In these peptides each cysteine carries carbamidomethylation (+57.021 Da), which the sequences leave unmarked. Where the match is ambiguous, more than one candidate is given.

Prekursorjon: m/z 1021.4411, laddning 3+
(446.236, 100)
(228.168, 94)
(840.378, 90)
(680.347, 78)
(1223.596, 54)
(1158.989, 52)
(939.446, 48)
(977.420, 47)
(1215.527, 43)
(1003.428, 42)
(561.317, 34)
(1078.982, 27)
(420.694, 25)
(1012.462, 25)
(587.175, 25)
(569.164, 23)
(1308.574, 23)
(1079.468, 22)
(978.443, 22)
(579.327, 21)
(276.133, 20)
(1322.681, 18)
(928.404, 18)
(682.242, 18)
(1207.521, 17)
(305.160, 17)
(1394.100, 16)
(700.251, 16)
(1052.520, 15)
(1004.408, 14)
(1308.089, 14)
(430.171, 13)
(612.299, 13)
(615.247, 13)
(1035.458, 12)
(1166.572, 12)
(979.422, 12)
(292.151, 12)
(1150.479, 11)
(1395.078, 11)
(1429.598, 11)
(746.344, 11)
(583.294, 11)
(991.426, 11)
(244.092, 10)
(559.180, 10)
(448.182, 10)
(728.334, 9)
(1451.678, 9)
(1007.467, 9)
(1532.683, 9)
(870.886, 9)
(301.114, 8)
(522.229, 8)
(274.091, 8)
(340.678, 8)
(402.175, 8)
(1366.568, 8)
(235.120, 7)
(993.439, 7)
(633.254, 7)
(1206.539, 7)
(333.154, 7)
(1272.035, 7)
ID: GFAGDGQLCSDVDECEVGNLVCPHPSSR (confidence 0.99)
Calculated mass: 3061.2964 Da; Precursor neutral mass: 3061.301 Da; Order taken from the database: G1-F2, G6-Q7, D11-V12, E14-C15, P25-R28
Ions assigned:
(446.236, 100) y4
(228.168, 94) none
(840.378, 90) y7
(680.347, 78) y6
(1223.596, 54) y11
(1158.989, 52) y20(2+)
(939.446, 48) y8
(977.420, 47) none
(1215.527, 43) y21(2+)
(1003.428, 42) none
(561.317, 34) none
(1078.982, 27) y19(2+)
(420.694, 25) y7(2+)
(1012.462, 25) none
(587.175, 25) none
(569.164, 23) none
(1308.574, 23) none
(1079.468, 22) none
(978.443, 22) none
(579.327, 21) none
(276.133, 20) b3
(1322.681, 18) y12
(928.404, 18) y16(2+)
(682.242, 18) none
(1207.521, 17) b12
(305.160, 17) a4
(1394.100, 16) y25(2+)
(700.251, 16) none
(1052.520, 15) y9
(1004.408, 14) none
(1308.089, 14) y23(2+)
(430.171, 13) b5-18
(612.299, 13) y11(2+)
(615.247, 13) b7-18
(1035.458, 12) y18(2+)
(1166.572, 12) y10
(979.422, 12) none
(292.151, 12) y5(2+)
(1150.479, 11) y20-17(2+)
(1395.078, 11) none
(1429.598, 11) y26(2+)
(746.344, 11) b8
(583.294, 11) y5
(991.426, 11) none
(244.092, 10) AGD internal
(559.180, 10) none
(448.182, 10) b5
(728.334, 9) b8-18
(1451.678, 9) y13
(1007.467, 9) none
(1532.683, 9) none
(870.886, 9) y15(2+)
(301.114, 8) DGQ internal
(522.229, 8) none
(274.091, 8) none
(340.678, 8) y6(2+)
(402.175, 8) none
(1366.568, 8) none
(235.120, 7) PH internal
(993.439, 7) none
(633.254, 7) b7
(1206.539, 7) y21-18(2+)
(333.154, 7) b4
(1272.035, 7) none

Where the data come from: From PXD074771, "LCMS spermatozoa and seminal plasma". Sample: Equus caballus. Sample conditions: material: seminal plasma. Digestion protease: trypsin. Instrument and fragmentation method: Q Exactive HF, HCD.